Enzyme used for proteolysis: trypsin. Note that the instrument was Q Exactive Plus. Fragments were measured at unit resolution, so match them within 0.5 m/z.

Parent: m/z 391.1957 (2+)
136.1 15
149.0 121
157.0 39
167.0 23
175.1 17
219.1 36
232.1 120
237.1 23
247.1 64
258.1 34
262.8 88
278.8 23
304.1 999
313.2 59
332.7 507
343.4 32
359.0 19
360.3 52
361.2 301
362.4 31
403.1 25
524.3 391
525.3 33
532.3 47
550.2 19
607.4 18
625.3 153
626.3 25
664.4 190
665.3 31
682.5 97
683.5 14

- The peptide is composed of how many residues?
  Length: 7 residues.

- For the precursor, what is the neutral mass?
  From (m/z − 1.00728) × 2 we get 780.377 Da.

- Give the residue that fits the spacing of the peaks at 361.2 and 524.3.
  Between the peaks lies a gap of 163.1, matching tyrosine (Y), for which the residue mass is 163.1.

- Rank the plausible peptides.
  VGTYEGR
Estimated probability: 99%
Next best: none

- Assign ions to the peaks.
  136.1: immonium Y | 175.1: y1 | 232.1: y2 | 258.1: b3 | 262.8: y4²⁺ | 313.2: y5²⁺ | 332.7: y6-H2O²⁺ | 361.2: y3 | 362.4: y3 M+1 | 403.1: b4-H2O | 524.3: y4 | 525.3: y4 M+1 | 532.3: b5-H2O | 550.2: b5 | 625.3: y5 | 626.3: y5 M+1 | 664.4: y6-H2O | 682.5: y6 | 683.5: y6 M+1

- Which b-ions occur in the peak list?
  b3 and b5.